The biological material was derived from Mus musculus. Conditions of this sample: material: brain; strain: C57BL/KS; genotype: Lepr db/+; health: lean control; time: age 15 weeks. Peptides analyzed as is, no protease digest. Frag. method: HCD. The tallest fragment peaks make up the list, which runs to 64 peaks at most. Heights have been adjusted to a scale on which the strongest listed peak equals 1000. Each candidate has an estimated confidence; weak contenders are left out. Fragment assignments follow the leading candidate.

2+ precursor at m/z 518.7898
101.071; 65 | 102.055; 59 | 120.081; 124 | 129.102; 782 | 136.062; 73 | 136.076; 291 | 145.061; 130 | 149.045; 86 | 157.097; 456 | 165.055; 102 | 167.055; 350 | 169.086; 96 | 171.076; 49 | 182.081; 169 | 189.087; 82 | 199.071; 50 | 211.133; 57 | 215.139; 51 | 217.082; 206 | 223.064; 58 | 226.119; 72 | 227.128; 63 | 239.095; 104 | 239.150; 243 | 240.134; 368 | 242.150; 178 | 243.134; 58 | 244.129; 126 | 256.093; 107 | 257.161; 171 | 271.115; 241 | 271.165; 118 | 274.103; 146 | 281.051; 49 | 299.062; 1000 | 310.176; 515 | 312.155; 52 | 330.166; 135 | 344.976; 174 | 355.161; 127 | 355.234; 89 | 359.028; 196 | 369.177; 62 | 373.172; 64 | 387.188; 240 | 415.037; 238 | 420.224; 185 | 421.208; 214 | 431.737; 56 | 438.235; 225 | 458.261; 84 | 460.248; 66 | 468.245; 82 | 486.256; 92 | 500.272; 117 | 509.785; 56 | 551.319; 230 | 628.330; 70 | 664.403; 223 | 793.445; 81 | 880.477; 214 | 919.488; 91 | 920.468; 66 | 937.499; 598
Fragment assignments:
182.08 y1
310.18 y2
438.24 y3
551.32 y4
664.40 y5
793.45 y6
880.48 y7
937.50 y8
157.10 b2
244.13 b3
373.17 b4
486.26 b5
420.22 y3-H2O
421.21 y3-NH3
431.74 y7-H2O++
919.49 y8-H2O
920.47 y8-NH3
460.25 y8-H2O++
226.12 b3-H2O
355.16 b4-H2O
468.25 b5-H2O
129.10 a2
458.26 a5
509.79 precursor-H2O++
145.06 internal GS
189.09 internal SE-CO
199.07 internal SE-H2O
215.14 internal EL-CO
217.08 internal SE
242.15 internal IQ
243.13 internal EL
256.09 internal GSE-H2O
257.16 internal QK
274.10 internal GSE
312.16 internal SEL-H2O
330.17 internal SEL
355.23 internal LIQ
387.19 internal GSEL
101.07 Imm-Q
102.06 Imm-E
136.08 Imm-Y
Candidates, best first:
* VGSELIQKY (confidence 99%)
Modifications: none | Calculated mass: 1035.5601 Da | Bond coverage: 8 of 8 | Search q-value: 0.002 | Protein's organism: Mus musculus | Neutral mass: 1035.565 Da | Order taken from the database: none